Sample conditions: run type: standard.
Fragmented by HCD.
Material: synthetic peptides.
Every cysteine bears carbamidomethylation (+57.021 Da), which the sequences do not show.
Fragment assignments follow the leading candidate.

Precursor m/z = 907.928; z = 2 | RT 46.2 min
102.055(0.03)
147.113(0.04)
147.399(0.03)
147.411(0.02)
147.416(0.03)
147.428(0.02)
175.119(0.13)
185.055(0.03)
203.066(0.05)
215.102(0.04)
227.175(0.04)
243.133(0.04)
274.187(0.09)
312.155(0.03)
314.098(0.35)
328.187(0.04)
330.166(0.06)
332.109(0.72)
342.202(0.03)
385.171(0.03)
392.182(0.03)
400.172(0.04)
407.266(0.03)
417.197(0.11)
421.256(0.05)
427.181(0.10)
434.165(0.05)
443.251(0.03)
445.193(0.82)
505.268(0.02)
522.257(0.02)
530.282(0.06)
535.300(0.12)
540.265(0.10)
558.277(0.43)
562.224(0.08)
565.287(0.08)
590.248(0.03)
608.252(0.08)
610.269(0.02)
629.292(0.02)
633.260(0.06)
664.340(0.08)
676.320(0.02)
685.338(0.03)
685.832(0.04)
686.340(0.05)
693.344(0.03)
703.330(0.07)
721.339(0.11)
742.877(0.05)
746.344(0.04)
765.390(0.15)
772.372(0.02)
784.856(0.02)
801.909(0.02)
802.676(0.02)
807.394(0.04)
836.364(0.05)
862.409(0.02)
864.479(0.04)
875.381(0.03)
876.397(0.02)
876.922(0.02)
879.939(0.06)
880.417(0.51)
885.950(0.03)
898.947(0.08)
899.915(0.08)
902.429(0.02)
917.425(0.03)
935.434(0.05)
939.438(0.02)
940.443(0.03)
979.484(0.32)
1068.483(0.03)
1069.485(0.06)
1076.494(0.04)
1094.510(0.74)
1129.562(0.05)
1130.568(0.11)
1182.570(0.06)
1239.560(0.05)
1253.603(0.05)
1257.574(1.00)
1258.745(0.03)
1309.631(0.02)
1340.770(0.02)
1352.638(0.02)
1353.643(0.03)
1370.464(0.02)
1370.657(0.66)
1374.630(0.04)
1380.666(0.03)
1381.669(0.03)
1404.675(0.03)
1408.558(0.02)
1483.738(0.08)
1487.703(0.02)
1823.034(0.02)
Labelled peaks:
* 175.119 = y1 +R
* 274.187 = y2 +V
* 421.256 = y3 +F
* 535.300 = y4 +N
* 664.340 = y5 +E
* 765.390 = y6 +T
* 880.417 = y7 +D
* 979.484 = y8 +V
* 1094.510 = y9 +D
* 1257.574 = y10 +Y
* 629.292 = y10^2
* 1370.657 = y11 +L
* 685.832 = y11^2
* 1483.738 = y12 +I
* 203.066 = b2 +DS
* 332.109 = b3 +E
* 445.193 = b4 +I
* 558.277 = b5 +L
* 721.339 = b6 +Y
* 836.364 = b7 +D
* 935.434 = b8 +V
* 862.409 = y7-18
* 1076.494 = y9-18
* 1239.560 = y10-18
* 1352.638 = y11-18
* 1353.643 = y11-17
* 185.055 = b2-18
* 314.098 = b3-18
* 427.181 = b4-18
* 540.265 = b5-18
* 703.330 = b6-18
* 917.425 = b8-18
* 417.197 = a4
* 530.282 = a5
* 693.344 = a6
* 215.102 = int DV
* 227.175 = int IL
* 243.133 = int EI
* 312.155 = int SEI-18
* 330.166 = int SEI
* 392.182 = int LYD
* 443.251 = int SEIL
* 505.268 = int ILYD
* 102.055 = immonium E
* 686.340 = y11^2 13C
Best hit: DSEILYDVDTENFVR
Chance of being right: 0.99
Mods: none; Molecular formula: C79H119N19O30; Calculated mass: 1813.8370 Da; Intensity explained: 78%; Cleavages seen: 13 of 14